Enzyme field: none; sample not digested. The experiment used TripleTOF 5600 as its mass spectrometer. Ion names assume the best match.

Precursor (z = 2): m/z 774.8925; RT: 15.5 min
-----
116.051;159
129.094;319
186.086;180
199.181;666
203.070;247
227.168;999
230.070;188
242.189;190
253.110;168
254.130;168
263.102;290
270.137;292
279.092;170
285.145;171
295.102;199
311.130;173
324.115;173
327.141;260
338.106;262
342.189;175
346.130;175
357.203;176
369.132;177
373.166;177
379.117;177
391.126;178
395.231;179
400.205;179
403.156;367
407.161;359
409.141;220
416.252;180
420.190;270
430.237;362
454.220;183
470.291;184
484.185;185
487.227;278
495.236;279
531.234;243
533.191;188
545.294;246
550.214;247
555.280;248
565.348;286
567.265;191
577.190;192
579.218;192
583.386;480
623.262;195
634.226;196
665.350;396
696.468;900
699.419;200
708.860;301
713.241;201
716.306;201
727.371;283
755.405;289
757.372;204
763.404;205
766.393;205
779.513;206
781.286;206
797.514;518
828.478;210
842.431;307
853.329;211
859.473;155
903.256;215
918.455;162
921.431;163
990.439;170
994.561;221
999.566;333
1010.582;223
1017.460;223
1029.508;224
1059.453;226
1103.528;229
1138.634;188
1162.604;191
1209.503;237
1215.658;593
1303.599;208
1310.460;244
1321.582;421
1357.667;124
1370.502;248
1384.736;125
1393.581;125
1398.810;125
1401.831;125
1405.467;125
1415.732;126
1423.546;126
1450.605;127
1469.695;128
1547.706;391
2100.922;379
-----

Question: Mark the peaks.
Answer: 550.21 y(5) | 853.33 y(8) | 1209.50 y(11) | 227.17 b(2) | 583.39 b(5) | 696.47 b(6) | 797.51 b(7) | 999.57 b(9) | 1215.66 b(11) | 665.35 b(12) 2+ | 708.86 b(13) 2+ | 203.07 y(2)-NH3 | 533.19 y(5)-NH3 | 779.51 b(7)-H2O | 199.18 a(2) | 766.39 p-NH3 2+ | 470.29 internal ILKD

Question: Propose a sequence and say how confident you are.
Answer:
- IILKDITSDSENSN, probability 99%

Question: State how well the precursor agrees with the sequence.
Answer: Against the calculated m/z of 774.8912, the error is +1.7 ppm.

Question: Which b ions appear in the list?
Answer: b2, b5, b6, b7, b9, b11, b12 and b13.

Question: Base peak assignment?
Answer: Ion: b(2). m/z: 227.168. Corresponds to the first 2 residues (II), charge 1+.